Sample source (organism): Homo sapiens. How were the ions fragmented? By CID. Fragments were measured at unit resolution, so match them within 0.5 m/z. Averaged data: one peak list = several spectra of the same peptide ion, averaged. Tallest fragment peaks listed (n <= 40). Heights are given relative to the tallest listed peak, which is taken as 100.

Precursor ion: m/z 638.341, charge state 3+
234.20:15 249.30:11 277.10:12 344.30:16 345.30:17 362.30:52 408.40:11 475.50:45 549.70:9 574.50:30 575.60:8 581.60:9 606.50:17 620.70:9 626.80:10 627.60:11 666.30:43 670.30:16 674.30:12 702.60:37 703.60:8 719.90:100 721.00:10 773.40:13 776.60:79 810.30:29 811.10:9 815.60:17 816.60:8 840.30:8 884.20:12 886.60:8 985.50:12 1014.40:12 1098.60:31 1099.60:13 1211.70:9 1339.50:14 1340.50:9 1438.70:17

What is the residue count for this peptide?
It has 16 residues.

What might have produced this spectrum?
1) YLEFISECIIQVLQSK 99%

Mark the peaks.
* 234.20 = y2
* 249.30 = a2
* 277.10 = b2
* 344.30 = y3-18
* 345.30 = y3-17
* 362.30 = y3
* 408.40 = y7(2+)
* 475.50 = y4
* 549.70 = b9(2+)
* 574.50 = y5
* 575.60 = y5 iso1
* 606.50 = b10(2+)
* 666.30 = b5
* 670.30 = b11(2+)
* 702.60 = y6
* 703.60 = y6 iso1
* 719.90 = b12(2+)
* 776.60 = b13(2+)
* 815.60 = y7
* 816.60 = y7 iso1
* 884.20 = b15(2+)
* 985.50 = b8
* 1098.60 = b9
* 1099.60 = b9 iso1
* 1211.70 = b10
* 1339.50 = b11
* 1340.50 = b11 iso1
* 1438.70 = b12

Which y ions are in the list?
y2, y3, y4, y5, y6 and y7.